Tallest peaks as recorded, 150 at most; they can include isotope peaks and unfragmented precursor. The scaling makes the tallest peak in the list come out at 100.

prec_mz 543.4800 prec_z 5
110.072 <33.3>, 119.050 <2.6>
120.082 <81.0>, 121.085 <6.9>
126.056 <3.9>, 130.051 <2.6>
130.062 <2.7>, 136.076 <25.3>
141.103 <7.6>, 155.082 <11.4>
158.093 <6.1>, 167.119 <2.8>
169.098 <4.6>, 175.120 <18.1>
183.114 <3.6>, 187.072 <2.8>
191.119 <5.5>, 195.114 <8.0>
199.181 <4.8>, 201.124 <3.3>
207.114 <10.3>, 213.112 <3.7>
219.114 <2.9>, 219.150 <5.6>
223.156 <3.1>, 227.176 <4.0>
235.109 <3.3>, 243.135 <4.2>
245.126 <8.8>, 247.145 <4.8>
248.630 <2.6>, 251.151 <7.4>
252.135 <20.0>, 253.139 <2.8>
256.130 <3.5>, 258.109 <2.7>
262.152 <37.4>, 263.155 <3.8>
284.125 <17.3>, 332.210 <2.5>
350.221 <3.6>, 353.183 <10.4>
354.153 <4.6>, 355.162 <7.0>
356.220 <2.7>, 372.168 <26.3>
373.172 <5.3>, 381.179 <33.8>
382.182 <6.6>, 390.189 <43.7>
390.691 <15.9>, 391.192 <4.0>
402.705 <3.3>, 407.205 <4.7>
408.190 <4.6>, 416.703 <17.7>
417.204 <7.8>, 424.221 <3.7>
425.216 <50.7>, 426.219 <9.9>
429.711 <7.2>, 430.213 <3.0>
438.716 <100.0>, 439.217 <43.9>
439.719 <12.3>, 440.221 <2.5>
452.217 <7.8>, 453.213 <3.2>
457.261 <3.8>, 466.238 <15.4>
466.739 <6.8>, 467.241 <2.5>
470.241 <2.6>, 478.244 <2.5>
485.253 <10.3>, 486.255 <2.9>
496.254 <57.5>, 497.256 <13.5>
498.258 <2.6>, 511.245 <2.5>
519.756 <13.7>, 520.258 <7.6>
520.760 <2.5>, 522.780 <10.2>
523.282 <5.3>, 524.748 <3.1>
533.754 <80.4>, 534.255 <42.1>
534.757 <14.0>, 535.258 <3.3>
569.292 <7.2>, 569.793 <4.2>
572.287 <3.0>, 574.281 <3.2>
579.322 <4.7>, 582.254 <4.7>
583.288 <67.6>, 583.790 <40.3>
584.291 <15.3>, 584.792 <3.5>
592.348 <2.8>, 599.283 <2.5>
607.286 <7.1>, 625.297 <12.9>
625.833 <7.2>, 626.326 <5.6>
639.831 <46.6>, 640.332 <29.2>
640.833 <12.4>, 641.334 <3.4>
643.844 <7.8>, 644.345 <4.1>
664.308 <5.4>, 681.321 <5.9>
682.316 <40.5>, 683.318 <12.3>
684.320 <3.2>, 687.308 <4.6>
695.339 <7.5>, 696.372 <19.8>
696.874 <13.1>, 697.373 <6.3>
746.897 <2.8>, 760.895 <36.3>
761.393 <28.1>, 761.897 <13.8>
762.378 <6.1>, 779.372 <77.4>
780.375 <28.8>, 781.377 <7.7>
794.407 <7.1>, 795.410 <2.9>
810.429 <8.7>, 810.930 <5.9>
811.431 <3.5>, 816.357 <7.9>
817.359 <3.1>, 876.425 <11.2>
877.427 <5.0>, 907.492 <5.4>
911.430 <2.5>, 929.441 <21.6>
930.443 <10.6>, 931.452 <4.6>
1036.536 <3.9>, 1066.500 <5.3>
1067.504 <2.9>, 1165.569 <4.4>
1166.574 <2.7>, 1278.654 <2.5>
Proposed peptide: YAHLSDELHVLIEVFAPPGEAYSR [high]
Mods: none
Theoretical neutral mass: 2712.3548 Da
Source protein: KH domain-containing, RNA-binding, signal transduction-associated protein 2 (KHDRBS2, Q5VWX1)
Observed mass: 2712.364 Da
Order taken from the database: Y1-A2, F15-A16
Identified fragments: 110.072: immonium H; 120.082: immonium F; 121.085: immonium F 13C; 136.076: immonium Y; 141.103: internal AP-CO; 155.082: internal PG; 158.093: y1-NH3; 167.119: internal PP-CO; 169.098: internal AP; 175.120: y1; 183.114: internal LS-H2O; 187.072: internal GE; 191.119: internal FA-CO; 195.114: internal PP; 199.181: internal LI-CO; 201.124: internal LS; 207.114: a2; 213.112: y3++; 219.114: internal FA; 219.150: internal VF-CO; 223.156: internal HL-CO; 227.176: internal LI; 235.109: b2; 243.135: internal EL; 245.126: y2-NH3; 247.145: internal VF; 248.630: y4++; 251.151: internal HL; 252.135: internal PPG; 253.139: internal PPG 13C; 258.109: internal GEA; 262.152: y2; 263.155: y2 13C; 284.125: internal PGE; 350.221: internal LHV; 355.162: internal PGEA; 356.220: internal LIE; 372.168: b3; 373.172: b3 13C; 381.179: internal PPGE; 382.182: internal PPGE 13C; 390.189: y7++; 390.691: y7++ 13C; 391.192: y7++ 13C2; 407.205: y3-H2O; 408.190: y3-NH3; 425.216: y3; 426.219: y3 13C; 429.711: y8-H2O++; 430.213: y8-H2O++ 13C; 438.716: y8++; 439.217: y8++ 13C; 439.719: y8++ 13C2; 440.221: y8++ 13C3; 452.217: internal PPGEA; 453.213: internal HLSD; 457.261: a4; 478.244: y4-H2O; 485.253: b4; 486.255: b4 13C; 496.254: y4; 497.256: y4 13C; 498.258: y4 13C2; 524.748: b9-H2O++; 533.754: b9++; 534.255: b9++ 13C; 534.757: b9++ 13C2; 535.258: b9++ 13C3; 572.287: b5; 574.281: b10-H2O++; 583.288: b10++; 583.790: b10++ 13C; 584.291: b10++ 13C2; 584.792: b10++ 13C3; 607.286: y5-H2O; 625.297: y5; 639.831: b11++; 640.332: b11++ 13C; 640.833: b11++ 13C2; 641.334: b11++ 13C3; 664.308: y6-H2O; 682.316: y6; 683.318: y6 13C; 684.320: y6 13C2; 687.308: b6; 696.372: b12++; 696.874: b12++ 13C; 697.373: b12++ 13C2; 760.895: b13++; 761.393: b13++ 13C; 761.897: b13++ 13C2; 779.372: y7; 780.375: y7 13C; 781.377: y7 13C2; 810.429: b14++; 810.930: b14++ 13C; 811.431: b14++ 13C2; 816.357: b7; 817.359: b7 13C; 876.425: y8; 877.427: y8 13C; 911.430: b8-H2O; 929.441: b8; 930.443: b8 13C; 931.452: b8 13C2; 1066.500: b9; 1067.504: b9 13C; 1165.569: b10; 1166.574: b10 13C; 1278.654: b11

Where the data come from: The sample under study is from Homo sapiens. The digesting enzyme was trypsin. Fragment ions were generated by HCD.